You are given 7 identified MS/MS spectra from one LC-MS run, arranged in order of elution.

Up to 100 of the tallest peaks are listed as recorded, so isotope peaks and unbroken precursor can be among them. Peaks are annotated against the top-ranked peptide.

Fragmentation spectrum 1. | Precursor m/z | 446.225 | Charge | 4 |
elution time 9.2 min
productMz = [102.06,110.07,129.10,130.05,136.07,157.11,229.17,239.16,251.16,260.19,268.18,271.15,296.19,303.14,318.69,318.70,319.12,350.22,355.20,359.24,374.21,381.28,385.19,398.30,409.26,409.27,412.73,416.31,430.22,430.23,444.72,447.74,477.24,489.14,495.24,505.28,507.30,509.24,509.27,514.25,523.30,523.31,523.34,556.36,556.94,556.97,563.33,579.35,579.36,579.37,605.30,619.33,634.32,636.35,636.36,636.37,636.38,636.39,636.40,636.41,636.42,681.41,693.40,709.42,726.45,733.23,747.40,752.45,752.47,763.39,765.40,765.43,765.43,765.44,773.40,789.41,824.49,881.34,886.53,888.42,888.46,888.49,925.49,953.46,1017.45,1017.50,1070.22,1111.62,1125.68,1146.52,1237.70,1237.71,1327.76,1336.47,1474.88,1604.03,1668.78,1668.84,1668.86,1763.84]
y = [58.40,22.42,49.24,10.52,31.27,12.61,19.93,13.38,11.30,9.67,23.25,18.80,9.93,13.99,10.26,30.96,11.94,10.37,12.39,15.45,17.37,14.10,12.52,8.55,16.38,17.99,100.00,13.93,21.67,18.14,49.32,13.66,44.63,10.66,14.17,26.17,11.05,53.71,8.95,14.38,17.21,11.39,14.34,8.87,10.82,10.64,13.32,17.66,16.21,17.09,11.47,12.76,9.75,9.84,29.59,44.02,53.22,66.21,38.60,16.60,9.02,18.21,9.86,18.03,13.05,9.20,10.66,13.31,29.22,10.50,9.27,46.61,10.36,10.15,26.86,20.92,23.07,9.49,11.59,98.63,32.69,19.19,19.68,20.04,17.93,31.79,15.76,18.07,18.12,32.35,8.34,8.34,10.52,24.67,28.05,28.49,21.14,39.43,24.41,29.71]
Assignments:
102.06	immonium E
136.07	immonium Y
157.11	b2^2+
260.19	y2
296.19	b2-17
318.70	y5^2+
374.21	y6-18^2+
398.30	a3
409.26	b3-17
416.31	y3
430.23	precursor-64^4+
505.28	int(GYRK)
509.24	b8^2+
579.36	y4
605.30	y10^2+
619.33	y5-17
636.38	y5
709.42	b6-64
747.40	y6-18
765.43	y6
773.40	b6
888.42	b7
1017.50	b8
1146.52	b9
Candidate: RRLM(+15.99)AEDEEGYRKL 0.99
Theoretical neutral mass: 1780.8890 Da

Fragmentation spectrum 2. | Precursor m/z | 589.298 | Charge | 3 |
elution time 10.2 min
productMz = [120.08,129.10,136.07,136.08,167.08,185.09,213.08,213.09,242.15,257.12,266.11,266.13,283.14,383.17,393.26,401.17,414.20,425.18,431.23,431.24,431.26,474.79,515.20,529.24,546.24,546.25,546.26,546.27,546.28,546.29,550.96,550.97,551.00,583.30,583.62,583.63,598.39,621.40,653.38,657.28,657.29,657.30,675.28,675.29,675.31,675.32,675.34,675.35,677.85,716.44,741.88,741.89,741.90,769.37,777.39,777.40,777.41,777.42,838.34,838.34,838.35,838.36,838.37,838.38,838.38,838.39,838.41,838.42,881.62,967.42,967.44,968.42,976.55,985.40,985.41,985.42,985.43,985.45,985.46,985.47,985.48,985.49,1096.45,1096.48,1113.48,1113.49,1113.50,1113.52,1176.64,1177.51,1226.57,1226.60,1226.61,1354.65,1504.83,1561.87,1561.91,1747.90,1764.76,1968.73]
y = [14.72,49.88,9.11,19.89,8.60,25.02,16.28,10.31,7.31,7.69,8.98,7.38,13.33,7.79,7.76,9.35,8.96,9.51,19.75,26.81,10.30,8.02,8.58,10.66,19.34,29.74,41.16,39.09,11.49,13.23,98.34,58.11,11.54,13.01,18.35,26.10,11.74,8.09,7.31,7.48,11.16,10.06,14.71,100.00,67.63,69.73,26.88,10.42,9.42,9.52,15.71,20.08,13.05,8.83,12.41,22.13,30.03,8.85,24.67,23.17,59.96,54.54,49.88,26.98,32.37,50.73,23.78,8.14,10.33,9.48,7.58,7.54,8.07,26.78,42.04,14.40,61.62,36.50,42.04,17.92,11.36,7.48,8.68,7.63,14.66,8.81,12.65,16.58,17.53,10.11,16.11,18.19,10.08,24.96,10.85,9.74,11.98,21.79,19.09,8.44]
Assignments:
120.08	immonium F
185.09	a2
213.09	b2
257.12	y2-18
266.11	b3-18
383.17	int(EDR-18)
401.17	int(EDR)
414.20	y3-17
431.24	y3
529.24	y4-17
546.26	y4
546.29	b9^2+
550.96	y13^3+
583.30	precursor-18^3+
583.63	precursor-17^3+
653.38	b6
657.30	y5-18
675.31	y5
677.85	y10^2+
741.89	y11^2+
777.40	y12^2+
838.37	y6
967.42	y7-18
968.42	y7-18 iso1
985.43	y7
1096.45	y8-17
1113.49	y8
1226.57	y9
1354.65	y10
Candidate: DPAKKLQFYEDRQQ 0.99
Theoretical neutral mass: 1764.8795 Da; Taxon: Homo sapiens

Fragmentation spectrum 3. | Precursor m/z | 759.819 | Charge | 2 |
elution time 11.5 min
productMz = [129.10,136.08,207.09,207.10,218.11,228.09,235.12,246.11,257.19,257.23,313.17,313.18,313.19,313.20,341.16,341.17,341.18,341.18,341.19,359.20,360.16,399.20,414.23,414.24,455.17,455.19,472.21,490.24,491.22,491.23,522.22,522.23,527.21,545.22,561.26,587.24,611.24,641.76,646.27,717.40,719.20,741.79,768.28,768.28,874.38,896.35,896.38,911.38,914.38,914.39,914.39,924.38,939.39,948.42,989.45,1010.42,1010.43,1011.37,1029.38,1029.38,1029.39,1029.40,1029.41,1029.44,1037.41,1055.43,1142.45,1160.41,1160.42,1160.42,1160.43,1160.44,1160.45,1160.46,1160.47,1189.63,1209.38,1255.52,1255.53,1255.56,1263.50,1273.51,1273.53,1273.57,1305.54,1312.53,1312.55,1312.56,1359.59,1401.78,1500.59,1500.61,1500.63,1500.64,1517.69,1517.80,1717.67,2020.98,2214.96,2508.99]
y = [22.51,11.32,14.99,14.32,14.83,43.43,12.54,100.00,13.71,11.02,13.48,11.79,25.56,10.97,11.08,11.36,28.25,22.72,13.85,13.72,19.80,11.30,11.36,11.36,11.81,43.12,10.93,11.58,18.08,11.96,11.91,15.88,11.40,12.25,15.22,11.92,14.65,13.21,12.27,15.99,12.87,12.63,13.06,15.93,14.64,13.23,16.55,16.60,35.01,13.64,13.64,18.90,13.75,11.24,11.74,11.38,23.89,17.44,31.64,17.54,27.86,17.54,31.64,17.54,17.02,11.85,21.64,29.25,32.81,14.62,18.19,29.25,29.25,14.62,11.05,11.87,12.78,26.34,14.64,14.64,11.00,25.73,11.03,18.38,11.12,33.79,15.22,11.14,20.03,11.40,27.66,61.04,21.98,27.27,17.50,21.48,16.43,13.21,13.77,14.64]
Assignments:
136.08	immonium Y
207.10	y2
218.11	a3
228.09	b3-18
246.11	b3
341.18	b4-18
359.20	b4
360.16	int(LMD)
490.24	b5
522.22	int(DYKD)
587.24	b6-18
896.38	y8-18
914.38	y8
1011.37	y9-18
1029.40	y9
1142.45	y10-18
1160.44	y10
1255.52	b11
1273.53	y11
1312.53	b12
Candidate: SGTLMDYKDDEGTS 0.90
Theoretical neutral mass: 1517.6192 Da; Taxon: Homo sapiens

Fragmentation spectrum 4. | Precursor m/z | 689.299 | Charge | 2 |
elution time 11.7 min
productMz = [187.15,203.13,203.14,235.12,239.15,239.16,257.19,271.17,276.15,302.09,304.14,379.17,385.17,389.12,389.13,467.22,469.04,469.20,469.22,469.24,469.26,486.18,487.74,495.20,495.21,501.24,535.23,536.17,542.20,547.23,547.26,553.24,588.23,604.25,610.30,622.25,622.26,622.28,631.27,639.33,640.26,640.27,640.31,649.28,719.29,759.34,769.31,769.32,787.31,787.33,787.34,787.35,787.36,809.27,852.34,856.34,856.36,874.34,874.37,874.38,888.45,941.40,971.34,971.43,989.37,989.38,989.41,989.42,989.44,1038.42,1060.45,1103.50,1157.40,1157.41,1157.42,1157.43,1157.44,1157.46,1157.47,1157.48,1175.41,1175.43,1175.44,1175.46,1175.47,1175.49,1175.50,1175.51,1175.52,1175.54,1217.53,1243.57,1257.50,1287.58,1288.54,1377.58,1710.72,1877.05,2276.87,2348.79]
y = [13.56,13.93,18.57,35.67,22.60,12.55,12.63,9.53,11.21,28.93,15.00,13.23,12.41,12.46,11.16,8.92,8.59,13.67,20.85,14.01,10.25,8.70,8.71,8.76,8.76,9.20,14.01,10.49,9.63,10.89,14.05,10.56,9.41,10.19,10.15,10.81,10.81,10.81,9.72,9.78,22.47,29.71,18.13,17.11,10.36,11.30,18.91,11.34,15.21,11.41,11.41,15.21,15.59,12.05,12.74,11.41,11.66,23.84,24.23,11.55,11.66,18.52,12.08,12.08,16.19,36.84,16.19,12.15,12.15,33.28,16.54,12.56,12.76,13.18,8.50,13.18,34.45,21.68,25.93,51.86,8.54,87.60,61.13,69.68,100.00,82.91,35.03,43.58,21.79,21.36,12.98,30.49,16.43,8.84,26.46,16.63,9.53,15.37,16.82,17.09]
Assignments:
203.14	y2
235.12	b2
302.09	int(DAD)
304.14	b3-18
379.17	int(SGSF)
385.17	b8-18^2+
389.13	int(SDAD)
486.18	b10-18^2+
495.20	b10^2+
535.23	b6-18
553.24	b6
588.23	b12^2+
622.26	b7-18
640.27	b7
759.34	a8
769.32	b8-18
787.34	b8
856.36	b9-18
874.37	b9
989.41	b10
1038.42	y11-18
1060.45	b11
1157.46	b12-18
1175.46	b12
1288.54	b13
1377.58	precursor
Candidate: HPSSSGSFSDADLA 0.99
Theoretical neutral mass: 1376.5844 Da; Taxon: Homo sapiens

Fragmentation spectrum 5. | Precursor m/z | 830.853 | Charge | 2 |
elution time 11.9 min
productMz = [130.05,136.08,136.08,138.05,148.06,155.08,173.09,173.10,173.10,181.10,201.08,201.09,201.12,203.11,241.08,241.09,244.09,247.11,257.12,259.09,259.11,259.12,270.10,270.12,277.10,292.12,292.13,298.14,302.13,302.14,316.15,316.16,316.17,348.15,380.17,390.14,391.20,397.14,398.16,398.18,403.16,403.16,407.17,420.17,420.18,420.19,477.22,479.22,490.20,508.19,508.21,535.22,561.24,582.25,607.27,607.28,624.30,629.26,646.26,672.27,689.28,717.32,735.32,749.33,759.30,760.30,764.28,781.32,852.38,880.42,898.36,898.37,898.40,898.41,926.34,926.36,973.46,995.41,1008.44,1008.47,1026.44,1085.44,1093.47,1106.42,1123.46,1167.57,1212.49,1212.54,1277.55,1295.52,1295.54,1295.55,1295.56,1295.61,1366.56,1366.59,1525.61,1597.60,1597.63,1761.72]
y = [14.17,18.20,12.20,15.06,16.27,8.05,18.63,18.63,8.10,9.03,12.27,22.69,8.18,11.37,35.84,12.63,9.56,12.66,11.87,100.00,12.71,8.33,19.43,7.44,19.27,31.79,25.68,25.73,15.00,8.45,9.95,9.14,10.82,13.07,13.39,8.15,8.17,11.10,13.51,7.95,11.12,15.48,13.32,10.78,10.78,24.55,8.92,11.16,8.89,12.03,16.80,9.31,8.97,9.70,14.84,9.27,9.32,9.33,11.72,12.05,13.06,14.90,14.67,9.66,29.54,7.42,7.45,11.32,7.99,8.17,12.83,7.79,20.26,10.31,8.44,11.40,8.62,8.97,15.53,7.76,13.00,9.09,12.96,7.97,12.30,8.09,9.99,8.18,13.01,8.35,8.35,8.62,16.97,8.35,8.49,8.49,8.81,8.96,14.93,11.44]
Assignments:
130.05	y1-18
136.08	immonium Y
148.06	y1
259.09	y2-18
277.10	y2
298.14	b3-18
302.13	int(TAE)
316.15	b3
348.15	y3
420.19	int(YQQ)
479.22	b4
508.21	int(SEYQ)
535.22	int(QYQD)
607.27	b5
717.32	b6-18
735.32	b6
880.42	b7-18
898.40	b7
926.36	y8
1008.44	b8-18
1026.44	b8
1123.46	b9-18
1212.54	b10
1295.56	b11-18
1366.59	b12-18
Candidate: VSEYQQYQDATAEE 0.99
Theoretical neutral mass: 1659.6900 Da

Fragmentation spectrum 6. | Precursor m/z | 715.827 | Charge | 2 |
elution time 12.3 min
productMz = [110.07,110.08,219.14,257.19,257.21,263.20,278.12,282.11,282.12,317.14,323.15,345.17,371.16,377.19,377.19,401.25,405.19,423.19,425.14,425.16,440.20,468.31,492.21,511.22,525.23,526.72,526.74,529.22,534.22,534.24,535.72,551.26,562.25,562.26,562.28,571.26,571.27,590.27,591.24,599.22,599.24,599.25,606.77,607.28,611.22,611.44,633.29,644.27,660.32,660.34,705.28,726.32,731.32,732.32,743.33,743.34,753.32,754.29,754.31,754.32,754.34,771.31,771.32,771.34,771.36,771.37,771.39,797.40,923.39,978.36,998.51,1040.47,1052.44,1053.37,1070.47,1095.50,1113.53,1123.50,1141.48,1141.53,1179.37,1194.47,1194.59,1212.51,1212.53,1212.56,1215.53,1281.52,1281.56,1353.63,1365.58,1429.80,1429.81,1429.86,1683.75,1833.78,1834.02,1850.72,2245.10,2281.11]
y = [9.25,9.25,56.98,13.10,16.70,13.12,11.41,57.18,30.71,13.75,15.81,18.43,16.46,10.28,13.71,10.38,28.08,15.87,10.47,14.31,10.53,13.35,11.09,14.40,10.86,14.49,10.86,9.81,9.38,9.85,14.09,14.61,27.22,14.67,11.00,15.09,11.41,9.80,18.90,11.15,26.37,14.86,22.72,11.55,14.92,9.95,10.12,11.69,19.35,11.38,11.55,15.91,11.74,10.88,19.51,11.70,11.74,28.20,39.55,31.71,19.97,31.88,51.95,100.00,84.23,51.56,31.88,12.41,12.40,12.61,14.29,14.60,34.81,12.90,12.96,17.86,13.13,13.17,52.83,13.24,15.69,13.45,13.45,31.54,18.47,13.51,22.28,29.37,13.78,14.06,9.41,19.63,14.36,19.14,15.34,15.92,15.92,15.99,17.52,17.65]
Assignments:
110.07	immonium H
219.14	y2
317.14	int(SAAS)
323.15	b3
371.16	int(PDSA)
377.19	b7-18^2+
405.19	b4-17
492.21	b9^2+
526.72	b10-18^2+
534.24	b5-17
535.72	b10^2+
551.26	b5
562.25	b11-18^2+
571.26	b11^2+
590.27	b6-18
591.24	b6-17
606.77	b12^2+
607.28	b12^2+ iso1
660.32	y7
743.34	a7
753.32	b7-18
754.31	b7-17
771.34	b7
1052.44	b10-18
1070.47	b10
1123.50	b11-18
1141.48	b11
1212.53	b12
1281.56	b13-18
Candidate: QGHVEGYPDSAASL 0.99
Theoretical neutral mass: 1429.6474 Da; Taxon: Homo sapiens

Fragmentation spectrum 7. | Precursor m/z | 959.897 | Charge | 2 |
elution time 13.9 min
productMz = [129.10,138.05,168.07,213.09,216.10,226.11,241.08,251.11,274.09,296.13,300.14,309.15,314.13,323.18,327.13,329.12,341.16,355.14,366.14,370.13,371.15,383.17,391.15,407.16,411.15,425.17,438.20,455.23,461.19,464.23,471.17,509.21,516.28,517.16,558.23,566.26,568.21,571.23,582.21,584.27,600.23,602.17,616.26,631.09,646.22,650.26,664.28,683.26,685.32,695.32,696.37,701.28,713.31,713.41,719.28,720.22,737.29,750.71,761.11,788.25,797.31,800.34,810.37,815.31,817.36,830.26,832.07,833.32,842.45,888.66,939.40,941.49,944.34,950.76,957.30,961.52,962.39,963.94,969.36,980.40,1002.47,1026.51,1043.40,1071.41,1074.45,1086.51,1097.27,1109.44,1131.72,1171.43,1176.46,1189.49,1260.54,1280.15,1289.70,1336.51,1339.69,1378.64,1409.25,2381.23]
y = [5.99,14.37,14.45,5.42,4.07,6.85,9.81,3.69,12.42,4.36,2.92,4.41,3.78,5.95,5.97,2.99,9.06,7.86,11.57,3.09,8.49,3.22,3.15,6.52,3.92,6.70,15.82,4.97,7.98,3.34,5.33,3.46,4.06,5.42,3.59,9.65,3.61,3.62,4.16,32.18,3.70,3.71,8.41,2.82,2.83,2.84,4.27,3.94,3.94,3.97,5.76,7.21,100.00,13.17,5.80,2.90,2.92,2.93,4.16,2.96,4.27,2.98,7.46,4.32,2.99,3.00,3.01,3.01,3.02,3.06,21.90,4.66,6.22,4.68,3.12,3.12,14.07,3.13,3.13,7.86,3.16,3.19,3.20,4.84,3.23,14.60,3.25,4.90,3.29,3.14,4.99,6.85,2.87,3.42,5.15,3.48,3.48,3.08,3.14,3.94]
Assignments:
241.08	b2-18
323.18	int(PPQ)
370.13	b3-18
391.15	y3
438.20	int(PPQD)
461.19	int(ETET)
471.17	b4-18
566.26	int(PPQDQ)
600.23	b5-18
616.26	y5
695.32	y6-18
701.28	b6-18
713.31	y6
719.28	b6
815.31	b7-18
833.32	b7
939.40	y8
962.39	b8-18
980.40	b8
1086.51	y9
1189.49	b10-17
Candidate: EEETETNFPEPPQDQE 0.90
Theoretical neutral mass: 1917.7752 Da; Taxon: Homo sapiens

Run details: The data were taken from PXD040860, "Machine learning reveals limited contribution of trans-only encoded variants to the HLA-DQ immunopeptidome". Species: Homo sapiens. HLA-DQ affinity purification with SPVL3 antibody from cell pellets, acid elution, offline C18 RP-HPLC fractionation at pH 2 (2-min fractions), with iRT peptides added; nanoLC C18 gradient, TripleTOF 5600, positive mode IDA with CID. The analysis was done without digesting the sample with a protease. Measurements were performed with TripleTOF 5600 as the instrument.